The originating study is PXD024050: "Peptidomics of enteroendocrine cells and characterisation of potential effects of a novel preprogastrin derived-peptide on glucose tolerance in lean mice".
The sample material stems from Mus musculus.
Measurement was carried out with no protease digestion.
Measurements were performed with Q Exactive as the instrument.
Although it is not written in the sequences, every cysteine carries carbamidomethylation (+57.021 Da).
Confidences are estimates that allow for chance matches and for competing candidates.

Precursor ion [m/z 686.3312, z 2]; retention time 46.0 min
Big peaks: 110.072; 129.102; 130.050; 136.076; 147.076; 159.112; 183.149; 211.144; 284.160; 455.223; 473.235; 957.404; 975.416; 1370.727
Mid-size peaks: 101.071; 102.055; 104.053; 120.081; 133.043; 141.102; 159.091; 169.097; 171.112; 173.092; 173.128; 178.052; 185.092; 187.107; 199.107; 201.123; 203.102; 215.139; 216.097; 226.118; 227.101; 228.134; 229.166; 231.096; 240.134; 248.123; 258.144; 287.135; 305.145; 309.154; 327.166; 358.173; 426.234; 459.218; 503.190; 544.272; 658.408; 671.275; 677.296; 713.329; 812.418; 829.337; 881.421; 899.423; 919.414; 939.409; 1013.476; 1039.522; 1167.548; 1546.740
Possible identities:
1. SVPLPSSCAPAGTQ (near certain, 99%)
Modified residues: only the fixed ones
Intensity explained: 46%
Backbone bonds with an ion: 8 of 13
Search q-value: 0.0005
Taxon: Mus musculus
Residues the ladder does not order: S1-V2, P5-C8, P10-A11
Fragment assignments:
147.076  y1
248.123  y2
305.145  y3
473.235  y5
544.272  y6
975.416  y10
187.107  b2
284.160  b3
899.423  b9
130.050  y1-NH3
231.096  y2-NH3
287.135  y3-H2O
358.173  y4-H2O
455.223  y5-H2O
957.404  y10-H2O
1167.548  y12-H2O
169.097  b2-H2O
881.421  b9-H2O
159.112  a2
226.118  internal PAG
240.134  internal APA
327.166  internal PAGT
503.190  internal PSSCA
101.071  immonium Q
133.043  immonium C(cam)